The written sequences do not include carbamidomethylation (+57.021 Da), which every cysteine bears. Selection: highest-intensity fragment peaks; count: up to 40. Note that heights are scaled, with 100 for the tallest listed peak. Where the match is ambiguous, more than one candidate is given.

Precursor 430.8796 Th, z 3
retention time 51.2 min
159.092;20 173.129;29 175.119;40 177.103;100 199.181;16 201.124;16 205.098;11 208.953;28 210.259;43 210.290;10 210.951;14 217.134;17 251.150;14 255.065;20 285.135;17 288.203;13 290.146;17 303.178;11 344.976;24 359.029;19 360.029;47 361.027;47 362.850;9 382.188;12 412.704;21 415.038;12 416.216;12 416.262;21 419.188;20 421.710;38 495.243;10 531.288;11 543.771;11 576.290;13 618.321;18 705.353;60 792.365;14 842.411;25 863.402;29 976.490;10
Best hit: GFPFHSSDIQR
How sure: 0.99
Modified residues: none
Chemical formula: C58H83N17O17
Calculated monoisotopic mass: 1289.6153 Da
Intensity explained: 45%
Cleavages seen: 9 of 10
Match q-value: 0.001
Observed mass: 1289.617 Da
Fragment matches:
- 175.119: y1
- 303.178: y2
- 416.262: y3
- 531.288: y4
- 618.321: y5
- 705.353: y6
- 842.411: y7
- 421.710: y7^2+
- 495.243: y8^2+
- 543.771: y9^2+
- 362.850: y9^3+
- 205.098: b2
- 412.704: y7-18^2+
- 177.103: a2
- 285.135: internal FH
- 382.188: internal PFH
Probably co-isolated: LSIIATDHTYR/3 at m/z 430.57, with b2 201.124, y4 576.290, y6 792.365, y7 863.402, y8 976.490

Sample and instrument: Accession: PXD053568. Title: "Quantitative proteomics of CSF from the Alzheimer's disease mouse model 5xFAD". The biological material was derived from Mus musculus. Experimental condition: material: cerebrospinal fluid. Proteins were subjected to digestion with trypsin. Fragment spectra were generated by HCD and measured on Q Exactive HF.